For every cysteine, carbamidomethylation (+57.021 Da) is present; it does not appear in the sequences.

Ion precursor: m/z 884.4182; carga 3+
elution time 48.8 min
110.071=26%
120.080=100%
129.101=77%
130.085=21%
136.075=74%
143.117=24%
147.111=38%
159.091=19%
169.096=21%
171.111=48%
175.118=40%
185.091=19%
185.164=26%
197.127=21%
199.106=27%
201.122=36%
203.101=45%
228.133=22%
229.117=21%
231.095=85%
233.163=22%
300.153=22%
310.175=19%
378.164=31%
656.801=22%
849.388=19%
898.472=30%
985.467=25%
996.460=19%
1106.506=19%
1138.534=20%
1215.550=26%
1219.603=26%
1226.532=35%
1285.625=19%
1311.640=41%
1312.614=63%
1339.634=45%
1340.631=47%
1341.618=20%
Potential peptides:
1. TEFLFMDRDALPTEEEQFAAYK (confidence 90%)
PTMs: none | Molecular formula: C120H175N27O39S | Calculated monoisotopic mass: 2650.2261 Da | Precursor error: +2.5 ppm | Matched intensity: 66% | Bond coverage: 8 of 21
Fragment annotation:
mz,ion
147.111,y1
310.175,y2
985.467,y8
1215.550,y10
1312.614,y11
656.801,y11++
231.095,b2
378.164,b3
1226.532,b10
1339.634,b11
129.101,y1-H2O
130.085,y1-NH3
203.101,a2
1311.640,a11
171.111,int(PT-CO)
199.106,int(PT)
300.153,int(DAL)
120.080,immonium F
136.075,immonium Y
1340.631,b11 M+1

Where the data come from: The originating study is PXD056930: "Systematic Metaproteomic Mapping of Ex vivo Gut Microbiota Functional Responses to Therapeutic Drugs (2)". The digest was prepared with trypsin. Fragmentation was carried out by HCD, with Orbitrap Exploris 480 as the instrument.